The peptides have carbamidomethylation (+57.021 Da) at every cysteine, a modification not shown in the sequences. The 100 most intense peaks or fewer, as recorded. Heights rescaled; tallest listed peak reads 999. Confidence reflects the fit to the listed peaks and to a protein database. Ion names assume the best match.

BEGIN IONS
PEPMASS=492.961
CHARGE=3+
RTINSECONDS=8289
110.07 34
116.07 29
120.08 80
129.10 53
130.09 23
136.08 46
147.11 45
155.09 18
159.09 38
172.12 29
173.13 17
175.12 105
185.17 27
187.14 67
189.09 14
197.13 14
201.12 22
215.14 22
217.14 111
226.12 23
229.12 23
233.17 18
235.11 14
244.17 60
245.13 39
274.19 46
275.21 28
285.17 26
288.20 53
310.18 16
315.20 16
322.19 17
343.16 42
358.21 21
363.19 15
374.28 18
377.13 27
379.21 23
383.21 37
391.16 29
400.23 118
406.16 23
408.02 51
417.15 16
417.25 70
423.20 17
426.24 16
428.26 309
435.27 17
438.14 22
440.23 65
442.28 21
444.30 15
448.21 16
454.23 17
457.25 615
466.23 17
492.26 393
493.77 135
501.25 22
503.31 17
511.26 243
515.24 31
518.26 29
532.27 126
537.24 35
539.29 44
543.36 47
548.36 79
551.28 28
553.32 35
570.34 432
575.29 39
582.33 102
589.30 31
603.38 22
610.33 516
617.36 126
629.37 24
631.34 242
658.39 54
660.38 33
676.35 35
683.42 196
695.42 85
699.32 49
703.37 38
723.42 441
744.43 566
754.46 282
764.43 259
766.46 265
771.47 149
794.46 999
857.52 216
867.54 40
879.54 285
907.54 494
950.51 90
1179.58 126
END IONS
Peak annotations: 175.12 -> y1, 400.23 -> y3, 457.25 -> y4, 570.34 -> y5, 683.42 -> y6, 754.46 -> y7, 867.54 -> y8, 285.17 -> b2, 511.26 -> b4, 610.33 -> b5, 723.42 -> b6, 794.46 -> b7, 907.54 -> b8, 383.21 -> y3-NH3, 440.23 -> y4-NH3, 553.32 -> y5-NH3, 582.33 -> a5, 695.42 -> a6, 766.46 -> a7, 879.54 -> a8, 201.12 -> internal EV-CO, 226.12 -> internal QP, 229.12 -> internal EV, 454.23 -> internal QPEV
Proposed peptide: RQPEVLALLGPQR (high, 99%)
Elemental formula: C65H113N21O18 | Explained intensity: 53% | Bonds covered: 9 of 12 | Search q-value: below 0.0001 | Protein match: Lipase maturation factor 2 (BN1205_053120, B9QHF5) | Taxon: Toxoplasma gondii | Order taken from the database: R1-Q2, P3-E4, P11-Q12

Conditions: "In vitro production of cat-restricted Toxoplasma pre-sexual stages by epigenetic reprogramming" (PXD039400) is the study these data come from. Organisms in this study: Homo sapiens and Toxoplasma gondii RH. Sample conditions: strain: RH AP2XII-1 mAID / AP2XI-2 mAID; material: infected human foreskin fibroblast cells; genotype: AP2XII-1 and AP2XI-2 conditional double knockdown (auxin-inducible degron); treatment: indole-3-acetic acid (AP2 depletion); time: 48 h; medium: DMEM with 10% fetal bovine serum. Peptides were produced with trypsin as the protease. Measured on Q Exactive HF.